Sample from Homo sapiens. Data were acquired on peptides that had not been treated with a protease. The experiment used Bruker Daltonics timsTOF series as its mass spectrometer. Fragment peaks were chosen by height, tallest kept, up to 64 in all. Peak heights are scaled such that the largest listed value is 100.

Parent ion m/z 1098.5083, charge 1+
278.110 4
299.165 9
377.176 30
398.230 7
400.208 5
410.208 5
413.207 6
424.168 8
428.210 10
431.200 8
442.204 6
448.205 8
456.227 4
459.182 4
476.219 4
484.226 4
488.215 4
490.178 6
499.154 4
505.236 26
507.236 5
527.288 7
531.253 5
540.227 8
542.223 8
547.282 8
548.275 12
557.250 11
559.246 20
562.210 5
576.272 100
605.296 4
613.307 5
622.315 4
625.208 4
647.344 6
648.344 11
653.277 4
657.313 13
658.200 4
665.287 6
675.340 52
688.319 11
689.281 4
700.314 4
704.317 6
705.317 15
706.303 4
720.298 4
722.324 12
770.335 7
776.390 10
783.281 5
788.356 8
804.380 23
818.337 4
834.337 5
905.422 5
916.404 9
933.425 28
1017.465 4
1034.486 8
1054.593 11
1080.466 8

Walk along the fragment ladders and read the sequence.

For the precursor at m/z 1098.5083 in charge state 1+, the neutral mass is 1097.501 Da.

The b ions, taken from the N-terminus, build up from a proton (1.007):
b2 278.110: +277.103 = a gap (could be N + Y, in either order)
b3 377.176: +99.066 = V
b4 505.236: +128.060 = Q
b5 576.272: +71.036 = A
b6 675.340: +99.068 = V
b7 804.380: +129.040 = E
b8 933.425: +129.045 = E
Whole peptide (MH+, less water) minus the last b ion: 147.07 = F

Result: {277.103}VQAVEEF, incomplete where a mass is shown.

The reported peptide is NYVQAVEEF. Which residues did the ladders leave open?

277.103 = NY (calculated 277.106)
Its calculated mass is 1097.503 Da, and the precursor gives 1097.501.

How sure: confident
Fragment ions: 424.168 y3; 722.324 y6; 278.110 b2; 377.176 b3; 505.236 b4; 576.272 b5; 675.340 b6; 804.380 b7; 933.425 b8; 704.317 y6-H2O; 488.215 b4-NH3; 559.246 b5-NH3; 916.404 b8-NH3; 548.275 a5; 647.344 a6; 776.390 a7; 905.422 a8; 299.165 internal VQA; 398.230 internal VQAV; 428.210 internal QAVE